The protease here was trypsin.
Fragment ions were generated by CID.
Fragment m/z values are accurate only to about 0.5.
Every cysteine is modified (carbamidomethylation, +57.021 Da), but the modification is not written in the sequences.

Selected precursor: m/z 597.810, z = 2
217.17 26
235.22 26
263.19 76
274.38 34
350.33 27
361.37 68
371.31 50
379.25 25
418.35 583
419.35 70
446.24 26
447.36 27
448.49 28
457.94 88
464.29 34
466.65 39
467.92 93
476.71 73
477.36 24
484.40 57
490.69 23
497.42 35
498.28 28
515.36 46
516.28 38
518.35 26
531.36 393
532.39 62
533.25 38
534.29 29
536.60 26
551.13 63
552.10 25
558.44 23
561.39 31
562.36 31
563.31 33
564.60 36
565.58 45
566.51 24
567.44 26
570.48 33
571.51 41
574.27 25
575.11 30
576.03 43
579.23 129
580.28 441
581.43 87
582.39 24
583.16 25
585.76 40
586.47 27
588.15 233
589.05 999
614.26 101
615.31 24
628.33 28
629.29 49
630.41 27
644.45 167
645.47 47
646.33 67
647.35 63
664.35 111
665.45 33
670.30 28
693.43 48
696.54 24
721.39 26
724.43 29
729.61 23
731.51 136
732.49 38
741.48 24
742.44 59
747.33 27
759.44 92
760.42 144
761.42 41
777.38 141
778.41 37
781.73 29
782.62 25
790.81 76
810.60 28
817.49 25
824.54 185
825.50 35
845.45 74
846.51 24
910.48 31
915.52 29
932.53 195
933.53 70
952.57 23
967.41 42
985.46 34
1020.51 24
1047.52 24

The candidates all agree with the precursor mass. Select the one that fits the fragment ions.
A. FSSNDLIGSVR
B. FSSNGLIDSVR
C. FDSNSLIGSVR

Candidate C, FDSNSLIGSVR.

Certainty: 99%
Assignments:
a2: 235.22
b2: 263.19
y4: 418.35
y4 iso1: 419.35
b4-H2O: 446.24
y9-H2O^2+: 457.94
b4: 464.29
y5: 531.36
y5 iso1: 532.39
precursor-H2O^2+: 589.05
y6: 644.45
y6 iso1: 645.47
b6-H2O: 646.33
b6: 664.35
b6 iso1: 665.45
y7: 731.51
y7 iso1: 732.49
b7-H2O: 759.44
b7-NH3: 760.42
b7-NH3 iso1: 761.42
b7: 777.38
b7 iso1: 778.41
b8-NH3: 817.49
y8: 845.45
y8 iso1: 846.51
y9-NH3: 915.52
y9: 932.53
y9 iso1: 933.53
b10: 1020.51
y10: 1047.52